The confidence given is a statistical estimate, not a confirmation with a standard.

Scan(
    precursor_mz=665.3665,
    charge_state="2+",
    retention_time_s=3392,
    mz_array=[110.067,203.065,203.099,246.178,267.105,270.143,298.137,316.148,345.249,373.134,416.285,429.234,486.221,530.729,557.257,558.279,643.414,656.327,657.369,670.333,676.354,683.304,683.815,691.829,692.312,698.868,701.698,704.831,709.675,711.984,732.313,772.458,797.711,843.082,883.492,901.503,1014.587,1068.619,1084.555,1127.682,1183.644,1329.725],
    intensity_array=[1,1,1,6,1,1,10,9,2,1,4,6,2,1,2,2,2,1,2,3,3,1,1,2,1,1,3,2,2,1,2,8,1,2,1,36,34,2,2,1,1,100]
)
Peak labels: y2 at 246.178; y3 at 345.249; y4 at 416.285; y6 at 643.414; y7 at 772.458; y8 at 901.503; y9 at 1014.587; y10 at 1127.682; b2 at 203.065; b3 at 316.148; b4 at 429.234; b5 at 558.279; b10 at 1084.555; b11 at 1183.644; y8-H2O at 883.492; b3-H2O at 298.137; prec at 1329.725; internal EEN at 373.134; internal IEEN at 486.221
Candidate: DSIIEENIAVVK [confident, 99%]
Modified residues: none; Formula: C58H100N14O21; Mass error: -0.2 ppm; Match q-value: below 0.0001; Protein's organism: Cuniculiplasma divulgatum; Precursor neutral mass: 1328.718 Da; Stretches of unproven order: D1-S2, N7-I8

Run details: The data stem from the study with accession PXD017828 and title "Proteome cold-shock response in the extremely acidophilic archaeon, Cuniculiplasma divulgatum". Biological source: Cuniculiplasma divulgatum. Conditions of this sample: strain: S5 (JCM 30642T); material: cells; medium: modified DSMZ medium 88. Protease: trypsin.